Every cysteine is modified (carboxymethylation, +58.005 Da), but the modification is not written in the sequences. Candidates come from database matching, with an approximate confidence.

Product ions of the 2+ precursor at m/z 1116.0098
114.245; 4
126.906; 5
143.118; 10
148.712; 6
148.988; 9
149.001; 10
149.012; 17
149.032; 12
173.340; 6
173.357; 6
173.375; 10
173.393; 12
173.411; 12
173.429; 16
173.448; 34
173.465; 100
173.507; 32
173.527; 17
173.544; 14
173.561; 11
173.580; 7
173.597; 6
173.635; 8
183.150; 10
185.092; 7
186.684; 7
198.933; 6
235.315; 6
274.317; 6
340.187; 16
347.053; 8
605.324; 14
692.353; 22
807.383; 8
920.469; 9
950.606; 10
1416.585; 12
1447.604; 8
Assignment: GLQPLEFSDCYLDSPWFR
Chance of being right: 60%
Neutral mass: 2230.005 Da
Peak annotations:
114.245; 4 [unknown]
126.906; 5 [unknown]
143.118; 10 [a2]
148.712; 6 [unknown]
148.988; 9 [unknown]
149.001; 10 [unknown]
149.012; 17 [unknown]
149.032; 12 [unknown]
173.340; 6 [unknown]
173.357; 6 [unknown]
173.375; 10 [unknown]
173.393; 12 [unknown]
173.411; 12 [unknown]
173.429; 16 [unknown]
173.448; 34 [unknown]
173.465; 100 [unknown]
173.507; 32 [unknown]
173.527; 17 [unknown]
173.544; 14 [unknown]
173.561; 11 [unknown]
173.580; 7 [unknown]
173.597; 6 [unknown]
173.635; 8 [unknown]
183.150; 10 [unknown]
185.092; 7 [unknown]
186.684; 7 [unknown]
198.933; 6 [unknown]
235.315; 6 [unknown]
274.317; 6 [unknown]
340.187; 16 [unknown]
347.053; 8 [unknown]
605.324; 14 [y4]
692.353; 22 [y5]
807.383; 8 [y6]
920.469; 9 [y7]
950.606; 10 [unknown]
1416.585; 12 [unknown]
1447.604; 8 [unknown]

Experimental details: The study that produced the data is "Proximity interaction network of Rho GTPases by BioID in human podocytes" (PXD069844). Sample source (organism): Homo sapiens. Sample conditions: material: immortalized podocytes, streptavidin pulldown; treatment: BioID bait Rac1; genotype: nucleotide-free mutant. Digestion protease: trypsin. The instrument used was Orbitrap Fusion.